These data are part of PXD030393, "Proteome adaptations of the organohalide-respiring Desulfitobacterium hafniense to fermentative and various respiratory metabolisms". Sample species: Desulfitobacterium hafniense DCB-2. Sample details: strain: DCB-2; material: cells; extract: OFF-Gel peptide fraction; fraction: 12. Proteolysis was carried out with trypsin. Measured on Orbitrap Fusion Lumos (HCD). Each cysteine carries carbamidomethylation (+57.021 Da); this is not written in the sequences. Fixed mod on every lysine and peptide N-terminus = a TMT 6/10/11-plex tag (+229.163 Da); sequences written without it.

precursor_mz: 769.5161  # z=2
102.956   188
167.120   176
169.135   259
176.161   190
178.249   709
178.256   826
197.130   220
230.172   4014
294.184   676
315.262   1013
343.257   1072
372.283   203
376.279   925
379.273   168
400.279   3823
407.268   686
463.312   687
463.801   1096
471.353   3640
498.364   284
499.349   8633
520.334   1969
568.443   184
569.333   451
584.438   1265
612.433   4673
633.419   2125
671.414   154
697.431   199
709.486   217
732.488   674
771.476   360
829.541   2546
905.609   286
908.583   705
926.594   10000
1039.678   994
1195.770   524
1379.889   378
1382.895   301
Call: LGVIPPVLGSK
Reliability: secure, 99%
Explained intensity: 92%; From protein: Carbon monoxide dehydrogenase (Dhaf_0882, B8FX59); Position in protein: 579-589; Organism: Desulfitobacterium hafniense; Observed mass: 1537.018 Da; Peptide ends: one end was not made by the enzyme; Stretches of unproven order: none
Annotation: 376.279 [y1]; 463.312 [y2]; 520.334 [y3]; 633.419 [y4]; 732.488 [y5]; 829.541 [y6]; 926.594 [y7]; 463.801 [y7 2+]; 1039.678 [y8]; 1195.770 [y10]; 343.257 [b1]; 400.279 [b2]; 499.349 [b3]; 612.433 [b4]; 709.486 [b5]; 905.609 [b7]; 908.583 [y7-H2O]; 315.262 [a1]; 372.283 [a2]; 471.353 [a3]; 584.438 [a4]; 169.135 [internal PV-CO]; 197.130 [internal PV]; 294.184 [internal PPV]; 407.268 [internal VIPP]; 230.172 [intact tag]